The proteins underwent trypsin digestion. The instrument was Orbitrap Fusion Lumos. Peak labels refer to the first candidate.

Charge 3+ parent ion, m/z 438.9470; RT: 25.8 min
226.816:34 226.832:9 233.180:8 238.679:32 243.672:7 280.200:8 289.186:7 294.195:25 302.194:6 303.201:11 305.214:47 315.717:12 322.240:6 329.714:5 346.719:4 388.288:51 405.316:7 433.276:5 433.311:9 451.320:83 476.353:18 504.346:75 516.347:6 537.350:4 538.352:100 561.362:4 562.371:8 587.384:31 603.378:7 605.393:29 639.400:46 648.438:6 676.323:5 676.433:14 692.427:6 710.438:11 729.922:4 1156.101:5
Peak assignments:
| m/z | ion |
|---|---|
| 451.32 | y1 +K(+304.21) |
| 538.35 | y2 +S |
| 639.40 | y3 +T |
| 710.44 | y4 +A |
| 504.35 | b2 +K(+304.21)A |
| 605.39 | b3 +T |
| 303.20 | b3++ |
| 676.43 | b4 +A |
| 433.31 | y1-H2O |
| 692.43 | y4-H2O |
| 346.72 | y4-H2O++ |
| 243.67 | b2-H2O++ |
| 587.38 | b3-H2O |
| 294.20 | b3-H2O++ |
| 329.71 | b4-H2O++ |
| 405.32 | a1 |
| 476.35 | a2 |
| 648.44 | a4 |
| 305.21 | tag ion |
Peptide call: K(+304.21)ATATSK(+304.21) - moderate, 75%; else (+304.21)-KATATSK(+304.21) - very low, 10%; else another sequence or form - very low, 15%